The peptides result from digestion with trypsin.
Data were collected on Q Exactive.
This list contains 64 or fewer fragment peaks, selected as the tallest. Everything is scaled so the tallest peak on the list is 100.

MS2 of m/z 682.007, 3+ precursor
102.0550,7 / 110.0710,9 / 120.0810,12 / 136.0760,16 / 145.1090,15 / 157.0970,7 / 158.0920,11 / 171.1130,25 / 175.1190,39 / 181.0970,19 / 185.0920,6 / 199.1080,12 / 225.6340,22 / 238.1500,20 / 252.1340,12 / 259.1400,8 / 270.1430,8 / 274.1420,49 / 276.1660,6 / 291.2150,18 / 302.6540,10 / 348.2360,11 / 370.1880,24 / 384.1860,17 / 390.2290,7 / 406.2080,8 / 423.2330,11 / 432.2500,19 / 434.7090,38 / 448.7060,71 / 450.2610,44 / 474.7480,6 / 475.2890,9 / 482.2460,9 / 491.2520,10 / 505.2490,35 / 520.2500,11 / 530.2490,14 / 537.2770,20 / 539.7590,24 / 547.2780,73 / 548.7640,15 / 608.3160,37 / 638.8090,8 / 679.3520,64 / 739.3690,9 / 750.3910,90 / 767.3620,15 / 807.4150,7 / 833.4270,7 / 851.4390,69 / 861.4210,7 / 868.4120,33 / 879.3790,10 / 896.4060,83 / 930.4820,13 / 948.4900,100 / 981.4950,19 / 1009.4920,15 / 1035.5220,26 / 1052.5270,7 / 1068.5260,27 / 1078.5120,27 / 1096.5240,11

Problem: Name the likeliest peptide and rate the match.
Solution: [iTRAQ4plex]-MRN[Deamidated]GYELSPTAAANFTR
Confidence: 99%

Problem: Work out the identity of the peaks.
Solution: 102.06 imm(E) | 120.08 imm(F) | 136.08 imm(Y) | 145.11 cleaved tag | 157.10 int SP-CO | 158.09 y_1-NH3 | 171.11 int PT-CO | 175.12 y_1 | 181.10 int PT-H2O | 185.09 int SP | 199.11 int PT | 252.13 int PTA-H2O | 259.14 y_2-NH3 | 270.14 int PTA | 274.14 b_3^2+ | 276.17 y_2 | 302.65 b_4^2+ | 384.19 b_5^2+ | 406.21 y_3-NH3 | 423.23 y_3 | 432.25 b_2 | 448.71 b_6^2+ | 474.75 y_9^2+ | 505.25 b_7^2+ | 520.25 y_4-NH3 | 530.25 b_3-NH3 | 537.28 y_4 | 539.76 b_8-H2O^2+ | 547.28 b_3 | 548.76 b_8^2+ | 608.32 y_5 | 638.81 b_10-H2O^2+ | 679.35 y_6 | 739.37 a_5 | 750.39 y_7 | 767.36 b_5 | 833.43 y_8-H2O | 851.44 y_8 | 868.41 a_6 | 879.38 b_6-NH3 | 896.41 b_6 | 930.48 y_9-H2O | 948.49 y_9 | 981.50 a_7 | 1009.49 b_7 | 1035.52 y_10 | 1068.53 a_8 | 1078.51 b_8-H2O | 1096.52 b_8

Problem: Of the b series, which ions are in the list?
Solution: b2, b3, b4, b5, b6, b7 and b8.

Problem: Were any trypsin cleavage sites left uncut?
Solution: It contains 1, located after R2.

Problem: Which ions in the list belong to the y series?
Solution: y1, y2, y3, y4, y5, y6, y7, y8, y9 and y10.

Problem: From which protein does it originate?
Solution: Proteasome subunit beta type-2 (Psmb2, Q9R1P3), residues 69 to 85.